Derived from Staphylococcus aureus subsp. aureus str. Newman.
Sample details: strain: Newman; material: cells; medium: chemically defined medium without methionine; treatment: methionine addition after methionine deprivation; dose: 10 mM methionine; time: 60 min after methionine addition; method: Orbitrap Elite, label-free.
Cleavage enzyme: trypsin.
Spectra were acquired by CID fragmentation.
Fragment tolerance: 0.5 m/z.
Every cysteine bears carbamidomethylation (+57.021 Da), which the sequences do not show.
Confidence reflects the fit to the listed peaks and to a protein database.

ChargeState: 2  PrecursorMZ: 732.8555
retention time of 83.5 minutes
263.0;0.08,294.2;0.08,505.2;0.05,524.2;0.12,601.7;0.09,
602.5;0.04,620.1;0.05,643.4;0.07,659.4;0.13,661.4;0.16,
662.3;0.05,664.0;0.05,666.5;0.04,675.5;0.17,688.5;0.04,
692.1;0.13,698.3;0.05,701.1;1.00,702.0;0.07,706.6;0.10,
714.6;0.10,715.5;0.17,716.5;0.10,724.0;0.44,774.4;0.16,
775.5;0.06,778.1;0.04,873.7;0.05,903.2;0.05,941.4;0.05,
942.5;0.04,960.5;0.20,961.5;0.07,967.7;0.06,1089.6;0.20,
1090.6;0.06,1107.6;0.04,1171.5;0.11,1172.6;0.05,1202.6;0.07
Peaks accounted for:
mz,ion
294.2,y2 +FK
524.2,y4 +TE
661.4,y5 +H
774.4,y6 +L
960.5,y8 +SV
1089.6,y9 +E
1202.6,y10 +I
601.7,y10²⁺
675.5,y11²⁺ +M(+15.99)
263.0,b2 +DM(+15.99)
505.2,b4 +IE
941.4,b8
1171.5,b10 +TE
643.4,y5-H2O
724.0,precursor-H2O²⁺
662.3,y5 isotope
775.5,y6 isotope
961.5,y8 isotope
1090.6,y9 isotope
1172.6,b10 isotope
Suggested sequence: DM(+15.99)IESVLHTEFK, 0.99
PTMs: oxidation on M2
Elemental formula: C64H101N15O22S
Calculated monoisotopic mass: 1463.6966 Da
Bond coverage: 8 of 11
Species: Staphylococcus aureus
Order not fixed by the main ion series: S5-V6, T9-E10, F11-K12